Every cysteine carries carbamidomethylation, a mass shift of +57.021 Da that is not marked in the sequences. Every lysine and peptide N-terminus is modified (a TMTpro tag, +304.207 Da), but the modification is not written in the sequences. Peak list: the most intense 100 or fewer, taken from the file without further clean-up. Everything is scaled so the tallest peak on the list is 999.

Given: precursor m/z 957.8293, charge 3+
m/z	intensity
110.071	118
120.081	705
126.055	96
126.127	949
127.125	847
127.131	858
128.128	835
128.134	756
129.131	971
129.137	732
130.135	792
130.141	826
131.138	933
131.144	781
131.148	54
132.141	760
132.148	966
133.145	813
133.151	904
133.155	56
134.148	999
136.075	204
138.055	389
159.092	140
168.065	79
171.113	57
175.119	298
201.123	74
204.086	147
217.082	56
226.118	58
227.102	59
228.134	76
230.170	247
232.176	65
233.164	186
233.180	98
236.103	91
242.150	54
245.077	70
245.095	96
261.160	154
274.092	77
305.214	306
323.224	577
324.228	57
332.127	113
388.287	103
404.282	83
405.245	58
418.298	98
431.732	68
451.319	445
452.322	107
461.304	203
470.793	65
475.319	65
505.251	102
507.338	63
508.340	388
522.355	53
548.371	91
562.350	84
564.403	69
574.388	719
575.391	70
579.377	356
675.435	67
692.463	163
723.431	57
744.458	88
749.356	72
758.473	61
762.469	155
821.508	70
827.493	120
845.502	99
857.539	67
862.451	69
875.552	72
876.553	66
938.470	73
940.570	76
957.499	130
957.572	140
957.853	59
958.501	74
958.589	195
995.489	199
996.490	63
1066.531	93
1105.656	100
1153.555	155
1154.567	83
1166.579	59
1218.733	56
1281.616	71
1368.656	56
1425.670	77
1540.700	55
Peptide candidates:
1. GVIPSSLFLQDDEDDDELAGK [0.99]
Modifications: only the fixed ones
Elemental formula: C113[13C]14H201N25[15N]4O45
Calculated monoisotopic mass: 2870.4682 Da
Mass error: -0.8 ppm
Intensity explained: 73%
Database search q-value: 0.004
Precursor neutral mass: 2870.466 Da
Stretches of unproven order: G1-V2, P4-S5, L7-F8, Q10-E13
Assigned peaks: 120.081 imm(F), 126.127 reporter, 127.125 reporter, 127.131 reporter, 128.128 reporter, 128.134 reporter, 129.131 reporter, 129.137 reporter, 130.135 reporter, 130.141 reporter, 131.138 reporter, 131.144 reporter, 131.148 reporter, 132.141 reporter, 132.148 reporter, 133.145 reporter, 133.151 reporter, 133.155 reporter, 134.148 reporter, 242.150 internal LAG, 305.214 whole tag, 451.319 y1, 452.322 y1 iso1, 461.304 b2, 508.340 y2, 562.350 y3-NH3, 574.388 b3, 575.391 b3 iso1, 579.377 y3, 675.435 y4-NH3, 692.463 y4, 758.473 b5, 821.508 y5, 827.493 b6-H2O, 845.502 b6, 940.570 b7-H2O, 1105.656 b8, 1166.579 y8, 1218.733 b9

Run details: Derived from Homo sapiens. Protein digestion was performed with trypsin. The mass spectrometer used was Orbitrap Exploris 480, with HCD as the fragmentation method.